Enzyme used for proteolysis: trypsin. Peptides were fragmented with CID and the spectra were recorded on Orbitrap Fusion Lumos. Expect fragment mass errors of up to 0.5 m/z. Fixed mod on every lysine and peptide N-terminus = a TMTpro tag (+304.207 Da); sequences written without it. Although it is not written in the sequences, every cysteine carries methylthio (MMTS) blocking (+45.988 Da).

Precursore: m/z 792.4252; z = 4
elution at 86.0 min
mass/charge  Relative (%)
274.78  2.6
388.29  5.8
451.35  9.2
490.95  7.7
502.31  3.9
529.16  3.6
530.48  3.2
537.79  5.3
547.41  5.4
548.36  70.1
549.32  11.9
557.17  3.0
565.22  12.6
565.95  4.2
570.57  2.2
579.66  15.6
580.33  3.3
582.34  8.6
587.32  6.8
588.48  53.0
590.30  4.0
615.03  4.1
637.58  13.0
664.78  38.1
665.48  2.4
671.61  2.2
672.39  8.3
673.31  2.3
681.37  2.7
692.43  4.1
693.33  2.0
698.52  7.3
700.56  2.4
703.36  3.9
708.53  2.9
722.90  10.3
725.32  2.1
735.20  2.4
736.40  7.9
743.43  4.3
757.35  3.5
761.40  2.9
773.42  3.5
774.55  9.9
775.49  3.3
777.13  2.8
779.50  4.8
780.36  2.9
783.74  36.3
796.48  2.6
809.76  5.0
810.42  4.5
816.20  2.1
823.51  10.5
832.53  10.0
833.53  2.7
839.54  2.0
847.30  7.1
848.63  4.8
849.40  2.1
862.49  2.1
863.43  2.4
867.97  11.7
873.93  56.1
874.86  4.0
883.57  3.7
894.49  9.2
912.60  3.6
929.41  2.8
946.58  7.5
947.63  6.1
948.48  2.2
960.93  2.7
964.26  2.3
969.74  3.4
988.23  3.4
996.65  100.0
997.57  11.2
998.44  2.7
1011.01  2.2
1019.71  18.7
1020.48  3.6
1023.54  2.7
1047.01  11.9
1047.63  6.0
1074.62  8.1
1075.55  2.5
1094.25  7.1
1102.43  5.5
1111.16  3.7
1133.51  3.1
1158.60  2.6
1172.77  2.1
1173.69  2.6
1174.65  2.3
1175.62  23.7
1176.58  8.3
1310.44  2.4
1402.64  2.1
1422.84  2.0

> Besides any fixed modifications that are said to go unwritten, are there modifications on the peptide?
None to report.

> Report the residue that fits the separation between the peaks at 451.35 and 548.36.
Measured gap 97.01 versus residue mass 97.05: a match to proline (P).

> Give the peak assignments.
451.35 -> y1; 548.36 -> y2; 672.39 -> y6^2; 883.57 -> y9^2; 996.65 -> y11^2; 664.78 -> y11^3; 1047.01 -> y12^2; 1111.16 -> y13^2; 590.30 -> b3; 703.36 -> b4; 832.53 -> b5; 946.58 -> b6; 1074.62 -> b7; 1175.62 -> b8; 588.48 -> b8^2; 1019.71 -> b15^2; 1158.60 -> b8-NH3; 549.32 -> y2 isotope; 833.53 -> b5 isotope; 1075.55 -> b7 isotope; 1176.58 -> b8 isotope

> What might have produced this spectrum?
DGLLENQTPEFFQDVCKPK [0.99]

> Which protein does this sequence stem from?
Fatty acid synthase (FASN, P49327), residues 1977 to 1995.